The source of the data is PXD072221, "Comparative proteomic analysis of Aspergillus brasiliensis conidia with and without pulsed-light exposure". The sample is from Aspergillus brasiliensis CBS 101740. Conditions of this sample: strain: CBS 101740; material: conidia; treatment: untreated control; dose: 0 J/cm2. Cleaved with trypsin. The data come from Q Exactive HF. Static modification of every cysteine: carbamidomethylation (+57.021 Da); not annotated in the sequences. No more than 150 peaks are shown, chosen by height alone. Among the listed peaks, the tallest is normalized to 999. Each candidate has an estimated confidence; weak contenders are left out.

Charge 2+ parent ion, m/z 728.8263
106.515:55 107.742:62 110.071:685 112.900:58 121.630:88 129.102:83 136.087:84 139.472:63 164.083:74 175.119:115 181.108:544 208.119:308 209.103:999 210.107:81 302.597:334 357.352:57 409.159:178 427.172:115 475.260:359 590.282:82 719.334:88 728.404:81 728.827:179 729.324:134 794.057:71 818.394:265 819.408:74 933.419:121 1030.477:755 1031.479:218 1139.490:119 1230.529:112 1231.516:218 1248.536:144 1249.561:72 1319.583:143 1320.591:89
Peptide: HAW[+31.9898]PDVEDAQTR
Match confidence: high
Competing matches: n/a
Calculated monoisotopic mass: 1455.6379 Da
Precursor mass error: +0.1 ppm
Matched intensity: 77%
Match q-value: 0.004
Protein: Nephrocystin 3-like N-terminal domain-containing protein (ASPBRDRAFT_162737, A0A1L9U5M6)
Residues: 1132-1143
Species: Aspergillus brasiliensis
Neutral mass: 1455.638 Da
Residues the ladder does not order: A9-T11
What each peak is:
y1	175.119
y4	475.260
y5	590.282
y6	719.334
y7	818.394
y8	933.419
y9	1030.477
y10	1248.536
y11	1319.583
b2	209.103
b3	427.172
y10-H2O	1230.529
y10-NH3	1231.516
b3-H2O	409.159
a2	181.108
p 2+	728.827
immonium H	110.071
b2 13C	210.107
p 2+ 13C	729.324
y9 13C	1031.479
y11 13C	1320.591